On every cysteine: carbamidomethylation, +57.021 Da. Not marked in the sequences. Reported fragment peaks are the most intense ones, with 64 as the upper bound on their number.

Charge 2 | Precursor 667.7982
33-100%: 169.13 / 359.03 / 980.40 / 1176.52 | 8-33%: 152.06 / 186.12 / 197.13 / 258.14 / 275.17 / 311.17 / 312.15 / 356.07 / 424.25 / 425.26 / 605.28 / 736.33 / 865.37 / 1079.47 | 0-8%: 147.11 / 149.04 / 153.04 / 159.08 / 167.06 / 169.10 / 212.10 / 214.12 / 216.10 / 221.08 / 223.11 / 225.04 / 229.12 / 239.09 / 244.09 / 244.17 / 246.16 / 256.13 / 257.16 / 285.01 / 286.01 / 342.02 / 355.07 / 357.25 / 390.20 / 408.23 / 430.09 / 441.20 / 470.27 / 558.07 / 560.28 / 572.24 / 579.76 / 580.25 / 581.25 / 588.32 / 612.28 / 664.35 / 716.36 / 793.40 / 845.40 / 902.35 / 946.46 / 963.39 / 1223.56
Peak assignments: 147.11 -> y1 +K, 275.17 -> y2 +Q, 390.20 -> y3 +D, 605.28 -> y5 +SQ, 736.33 -> y6 +M, 865.37 -> y7 +E, 980.40 -> y8 +D, 1079.47 -> y9 +V, 1176.52 -> y10 +P, 159.08 -> b2 +SA, 256.13 -> b3 +P, 257.16 -> y2-H2O, 258.14 -> y2-NH3, 579.76 -> y10-H2O++, 580.25 -> y10-NH3++, 169.10 -> internal AP, 169.13 -> internal PV-CO, 197.13 -> internal PV, 216.10 -> internal SQ, 244.09 -> internal QD, 441.20 -> internal PVDE, 572.24 -> internal PVDEM
Putative peptide: SAPVDEMSQDQK
Posterior probability: 99%
Modified residues: none; Formula: C53H87N15O23S; Mass error: -0.1 ppm; Matched intensity: 64%; Backbone bonds with an ion: 9 of 11; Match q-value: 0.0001; Observed mass: 1333.582 Da; Stretches of unproven order: S1-A2, S8-Q9

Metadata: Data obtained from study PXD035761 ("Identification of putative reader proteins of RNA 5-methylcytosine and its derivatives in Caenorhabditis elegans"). Sample species: Caenorhabditis elegans. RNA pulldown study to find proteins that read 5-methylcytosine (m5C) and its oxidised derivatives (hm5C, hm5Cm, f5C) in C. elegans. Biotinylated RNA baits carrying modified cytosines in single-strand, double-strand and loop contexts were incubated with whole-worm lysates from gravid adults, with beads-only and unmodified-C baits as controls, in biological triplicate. Sample details: material: whole worm lysate, RNA bait pulldown; time: gravid adult; medium: NGM plates with E. coli HB101. Proteins were cut into peptides with trypsin. Measured on Q Exactive. Processing: isotope clusters collapsed and converted to charge 1; other peaks left as measured.